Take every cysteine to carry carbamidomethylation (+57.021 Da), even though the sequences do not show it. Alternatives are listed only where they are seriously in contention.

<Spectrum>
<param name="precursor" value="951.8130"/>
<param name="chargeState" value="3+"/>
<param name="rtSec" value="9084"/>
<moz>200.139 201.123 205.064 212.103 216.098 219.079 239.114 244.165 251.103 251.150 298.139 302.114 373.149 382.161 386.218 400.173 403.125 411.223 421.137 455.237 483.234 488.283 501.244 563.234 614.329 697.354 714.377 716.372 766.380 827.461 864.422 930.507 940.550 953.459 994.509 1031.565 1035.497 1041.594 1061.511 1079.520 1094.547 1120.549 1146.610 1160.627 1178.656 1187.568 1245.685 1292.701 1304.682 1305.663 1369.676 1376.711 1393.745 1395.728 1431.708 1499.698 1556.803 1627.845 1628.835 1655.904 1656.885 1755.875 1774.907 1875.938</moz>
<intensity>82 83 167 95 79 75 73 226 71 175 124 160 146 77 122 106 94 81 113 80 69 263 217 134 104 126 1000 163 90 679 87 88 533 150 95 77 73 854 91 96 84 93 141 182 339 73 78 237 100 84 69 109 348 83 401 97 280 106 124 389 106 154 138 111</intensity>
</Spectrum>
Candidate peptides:
1. KAWDISYNTFAYTNHTILPEALER (confidence 0.99)
Chemical formula: C131H193N33O39
Matched intensity: 62%
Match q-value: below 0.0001
Taxon: Schistosoma mansoni
Measured neutral mass: 2852.417 Da
Identified fragments:
200.139	b2
201.123	internal IS
216.098	internal NT
239.114	internal HT
251.103	internal SY
298.139	internal PEA
302.114	internal WD
373.149	internal AWD
386.218	b3
411.223	internal LPEA
483.234	b4-H2O
488.283	y4
501.244	b4
614.329	b5
697.354	y6-NH3
714.377	y6
827.461	y7
864.422	b7
940.550	y8
1041.594	y9
1061.511	b9-H2O
1079.520	b9
1120.549	y19++
1178.656	y10
1292.701	y11
1376.711	y12-NH3
1393.745	y12
1556.803	y13
1627.845	y14
1628.835	y14 M+1
1774.907	y15

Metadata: The sample was taken from Schistosoma mansoni. Recorded for this sample: material: male posterior third (back end); time: adult, 45 days after mouse infection; sex: male. The sample was digested using trypsin.